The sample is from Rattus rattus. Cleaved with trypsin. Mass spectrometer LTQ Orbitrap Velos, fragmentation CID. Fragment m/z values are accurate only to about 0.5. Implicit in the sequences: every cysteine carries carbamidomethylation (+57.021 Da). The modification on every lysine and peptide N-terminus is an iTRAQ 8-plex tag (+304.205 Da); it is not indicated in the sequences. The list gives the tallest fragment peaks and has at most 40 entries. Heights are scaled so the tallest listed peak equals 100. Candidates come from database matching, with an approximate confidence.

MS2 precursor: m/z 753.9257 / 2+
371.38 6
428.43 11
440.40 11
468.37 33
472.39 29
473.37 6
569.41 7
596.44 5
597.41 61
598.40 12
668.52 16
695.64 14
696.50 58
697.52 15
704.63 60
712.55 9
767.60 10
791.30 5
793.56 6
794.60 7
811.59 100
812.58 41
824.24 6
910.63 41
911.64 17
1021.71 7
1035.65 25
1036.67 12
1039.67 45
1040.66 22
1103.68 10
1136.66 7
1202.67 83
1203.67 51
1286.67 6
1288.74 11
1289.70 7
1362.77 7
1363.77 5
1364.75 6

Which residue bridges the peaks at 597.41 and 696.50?
Gap 99.09: valine (V), residue mass 99.07.

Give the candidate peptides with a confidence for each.
YEVPLETPRV - 99%

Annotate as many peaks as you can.
ion	m/z
y3	371.38
a1	440.40
b1	468.37
y4	472.39
y4 isotope	473.37
a2	569.41
b2	597.41
b2 isotope	598.40
a3	668.52
b9(2+)	695.64
b3	696.50
b3 isotope	697.52
y7-NH3	794.60
y7	811.59
y7 isotope	812.58
y8	910.63
y8 isotope	911.64
y9-H2O	1021.71
b6	1035.65
b6 isotope	1036.67
y9	1039.67
y9 isotope	1040.66
b7	1136.66